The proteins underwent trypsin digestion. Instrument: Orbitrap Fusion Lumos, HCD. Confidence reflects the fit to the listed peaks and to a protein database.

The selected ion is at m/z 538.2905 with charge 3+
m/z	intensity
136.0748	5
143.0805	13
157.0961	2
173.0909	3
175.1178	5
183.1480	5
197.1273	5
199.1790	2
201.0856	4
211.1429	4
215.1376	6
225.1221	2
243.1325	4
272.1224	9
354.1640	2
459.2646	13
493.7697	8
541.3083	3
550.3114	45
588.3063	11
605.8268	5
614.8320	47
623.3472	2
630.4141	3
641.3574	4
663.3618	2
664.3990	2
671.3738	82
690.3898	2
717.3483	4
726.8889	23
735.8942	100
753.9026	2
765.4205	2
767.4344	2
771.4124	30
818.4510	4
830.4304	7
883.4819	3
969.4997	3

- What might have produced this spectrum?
  AAELELRLEEGLNR (secure)

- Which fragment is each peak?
  - y1, 175.1178
- y4, 459.2646
- y5, 588.3063
- y6, 717.3483
- y7, 830.4304
- y8(2+), 493.7697
- y9(2+), 550.3114
- y10(2+), 614.8320
- y11(2+), 671.3738
- y12(2+), 735.8942
- y13(2+), 771.4124
- b2, 143.0805
- b3, 272.1224
- y8-17, 969.4997
- y9-18(2+), 541.3083
- y10-18(2+), 605.8268
- y12-18(2+), 726.8889
- b7-18, 765.4205
- int. AE-28, 173.0909
- int. AE, 201.0856
- int. EL-28, 215.1376
- int. EL-18, 225.1221
- int. EL, 243.1325

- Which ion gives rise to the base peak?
  The peak at m/z 735.8942 belongs to y12(2+), i.e. the last 12 residues (ELELRLEEGLNR), charge 2+.

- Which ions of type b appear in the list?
  b2 and b3.

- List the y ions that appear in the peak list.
  y1, y4, y5, y6, y7, y8, y9, y10, y11, y12 and y13.

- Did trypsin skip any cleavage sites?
  Count: 1. Location: after R7.